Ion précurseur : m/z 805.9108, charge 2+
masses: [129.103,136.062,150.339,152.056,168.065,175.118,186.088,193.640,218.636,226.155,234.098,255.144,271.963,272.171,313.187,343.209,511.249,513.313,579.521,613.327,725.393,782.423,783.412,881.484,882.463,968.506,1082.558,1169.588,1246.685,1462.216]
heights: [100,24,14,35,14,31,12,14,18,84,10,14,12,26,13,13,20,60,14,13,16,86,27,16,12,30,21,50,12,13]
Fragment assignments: 175.118 [y1]; 272.171 [y2]; 343.209 [y3]; 513.313 [y5]; 725.393 [y7]; 782.423 [y8]; 881.484 [y9]; 968.506 [y10]; 1082.558 [y11]; 1169.588 [y12]; 255.144 [y2-NH3]; 511.249 [b5-H2O]; 226.155 [internal PK]; 313.187 [internal SPK]; 613.327 [internal PKSNSV]
Best candidate: [+42.0106]-SSPKSNSVGPDAVAPR - 0.98
Chemical formula: C67H111N21O25 | Monoisotopic mass: 1609.8060 Da | Error: +0.7 ppm | Share of listed intensity explained: 60% | Backbone bonds with an ion: 10 of 15 | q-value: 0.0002 | Precursor neutral mass: 1609.807 Da

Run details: The sample: material: conidial surface peptides (trypsin shaving); medium: potato dextrose agar. The protease used was trypsin. MS/MS acquired on Q Exactive HF.